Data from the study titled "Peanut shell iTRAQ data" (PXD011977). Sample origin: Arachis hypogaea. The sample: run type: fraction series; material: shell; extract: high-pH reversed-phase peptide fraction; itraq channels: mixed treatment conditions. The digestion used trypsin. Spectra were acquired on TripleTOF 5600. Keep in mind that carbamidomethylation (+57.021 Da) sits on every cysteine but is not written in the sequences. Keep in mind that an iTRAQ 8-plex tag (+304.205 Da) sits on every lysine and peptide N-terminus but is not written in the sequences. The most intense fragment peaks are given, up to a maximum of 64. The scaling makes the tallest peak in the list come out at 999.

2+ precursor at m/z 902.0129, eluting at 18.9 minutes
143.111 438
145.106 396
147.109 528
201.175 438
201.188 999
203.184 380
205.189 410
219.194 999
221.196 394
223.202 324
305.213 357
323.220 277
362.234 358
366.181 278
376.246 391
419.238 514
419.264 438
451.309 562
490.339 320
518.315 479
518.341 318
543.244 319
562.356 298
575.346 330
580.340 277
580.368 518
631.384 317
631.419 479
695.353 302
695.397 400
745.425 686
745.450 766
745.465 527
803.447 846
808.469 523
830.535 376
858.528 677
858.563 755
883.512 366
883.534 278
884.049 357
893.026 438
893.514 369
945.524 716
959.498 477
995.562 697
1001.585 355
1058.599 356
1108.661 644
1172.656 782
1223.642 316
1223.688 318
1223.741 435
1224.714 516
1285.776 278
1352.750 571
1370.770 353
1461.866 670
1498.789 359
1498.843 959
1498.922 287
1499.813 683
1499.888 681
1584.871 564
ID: GGVLNIHIDEK (99%)
Mods: only the fixed ones; Elemental formula: C66[13C]14H135N21[15N]2O23; Monoisotopic mass: 1802.0512 Da; Precursor mass error: -22.1 ppm; Matched intensity: 39%; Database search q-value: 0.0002
Fragment annotation:
305.213  tag ion
362.234  b1
366.181  int HID
419.264  b2
451.309  y1
490.339  a3
518.315  b3
562.356  y2-H2O
580.368  y2
631.419  b4
695.397  y3
745.450  b5
808.469  y4
830.535  a6
858.528  b6
893.026  parent-H2O^2
893.514  parent-NH3^2
945.524  y5
995.562  b7
1058.599  y6
1108.661  b8
1172.656  y7
1223.688  b9
1285.776  y8
1352.750  b10